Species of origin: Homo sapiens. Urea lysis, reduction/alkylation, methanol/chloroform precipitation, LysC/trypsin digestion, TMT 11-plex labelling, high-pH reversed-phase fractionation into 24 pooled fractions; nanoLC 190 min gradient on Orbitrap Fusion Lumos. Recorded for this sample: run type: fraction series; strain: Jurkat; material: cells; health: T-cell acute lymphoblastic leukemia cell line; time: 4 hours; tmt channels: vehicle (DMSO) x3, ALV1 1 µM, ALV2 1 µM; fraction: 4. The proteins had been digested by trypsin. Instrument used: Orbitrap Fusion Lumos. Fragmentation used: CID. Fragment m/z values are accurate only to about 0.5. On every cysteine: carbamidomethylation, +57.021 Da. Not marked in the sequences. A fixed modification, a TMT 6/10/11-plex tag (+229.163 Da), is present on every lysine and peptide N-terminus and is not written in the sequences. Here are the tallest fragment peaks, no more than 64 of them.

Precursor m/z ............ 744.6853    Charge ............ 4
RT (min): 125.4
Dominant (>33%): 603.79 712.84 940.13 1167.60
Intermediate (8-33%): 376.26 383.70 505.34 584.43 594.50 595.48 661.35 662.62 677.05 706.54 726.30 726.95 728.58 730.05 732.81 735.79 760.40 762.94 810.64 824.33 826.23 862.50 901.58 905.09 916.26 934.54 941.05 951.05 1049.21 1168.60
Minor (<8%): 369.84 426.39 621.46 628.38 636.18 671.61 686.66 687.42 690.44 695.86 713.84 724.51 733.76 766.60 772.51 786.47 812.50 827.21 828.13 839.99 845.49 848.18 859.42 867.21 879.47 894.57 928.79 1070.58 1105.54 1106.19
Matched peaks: y6 at 661.35, y7 at 760.40, y8 at 859.42, y10 at 1070.58, y11 at 1167.60, y11^2 at 584.43, y12^2 at 762.94, y13^2 at 812.50, y15^2 at 951.05, y17^2 at 1049.21, y18^2 at 1105.54, b5^2 at 383.70, b6 at 879.47, b9^2 at 595.48, b10^2 at 677.05, b11^2 at 726.30, b12^2 at 905.09, b12^3 at 603.79, b15^3 at 706.54, b18^3 at 810.64, b6-17 at 862.50, y11 iso1 at 1168.60
Candidates, best first:
1) GRPPELPVNYVKPPNVVNITSAR (prob. 0.99)
Chemical formula: C129[13C]8H225N35[15N]2O36
Monoisotopic mass: 2974.7122 Da
Error: -0.0 ppm
Matched intensity: 50%
Protein: Bromodomain and WD repeat-containing protein 3 (BRWD3, Q6RI45)